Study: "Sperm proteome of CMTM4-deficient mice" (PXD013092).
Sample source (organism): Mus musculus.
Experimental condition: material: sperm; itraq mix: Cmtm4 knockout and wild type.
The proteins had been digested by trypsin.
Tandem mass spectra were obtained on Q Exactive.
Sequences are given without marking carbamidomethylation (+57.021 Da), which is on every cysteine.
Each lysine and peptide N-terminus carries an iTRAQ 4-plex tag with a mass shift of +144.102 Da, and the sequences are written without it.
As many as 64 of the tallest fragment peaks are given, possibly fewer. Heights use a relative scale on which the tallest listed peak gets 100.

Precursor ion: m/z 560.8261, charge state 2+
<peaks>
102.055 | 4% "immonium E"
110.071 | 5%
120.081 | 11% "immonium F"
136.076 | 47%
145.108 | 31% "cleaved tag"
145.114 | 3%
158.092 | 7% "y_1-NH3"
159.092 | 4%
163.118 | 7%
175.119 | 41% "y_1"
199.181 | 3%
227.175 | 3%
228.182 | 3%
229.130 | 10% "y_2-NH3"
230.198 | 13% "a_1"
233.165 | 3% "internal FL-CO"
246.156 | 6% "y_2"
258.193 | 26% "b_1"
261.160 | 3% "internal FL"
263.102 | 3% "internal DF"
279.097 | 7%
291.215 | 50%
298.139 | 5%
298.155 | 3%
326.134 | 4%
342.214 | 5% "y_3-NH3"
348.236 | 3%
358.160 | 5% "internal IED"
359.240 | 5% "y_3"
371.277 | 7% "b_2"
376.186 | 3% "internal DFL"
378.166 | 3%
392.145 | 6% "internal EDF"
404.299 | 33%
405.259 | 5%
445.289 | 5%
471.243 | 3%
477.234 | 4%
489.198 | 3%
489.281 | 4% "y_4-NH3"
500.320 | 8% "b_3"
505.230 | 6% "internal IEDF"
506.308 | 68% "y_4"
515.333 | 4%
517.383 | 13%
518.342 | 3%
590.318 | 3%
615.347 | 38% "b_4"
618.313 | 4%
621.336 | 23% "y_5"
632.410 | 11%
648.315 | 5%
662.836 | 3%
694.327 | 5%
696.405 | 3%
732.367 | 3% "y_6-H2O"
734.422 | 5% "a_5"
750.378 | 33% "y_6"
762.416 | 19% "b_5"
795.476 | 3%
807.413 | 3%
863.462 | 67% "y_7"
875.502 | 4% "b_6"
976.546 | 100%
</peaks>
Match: LIEDFLAR - secure
Precursor mass error: -3.0 ppm; Intensity explained: 56%; Bond coverage: 7 of 7; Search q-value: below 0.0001; Protein match: Trafficking protein particle complex subunit 3 (Trappc3, O55013); Species: Mus musculus; Measured neutral mass: 1119.638 Da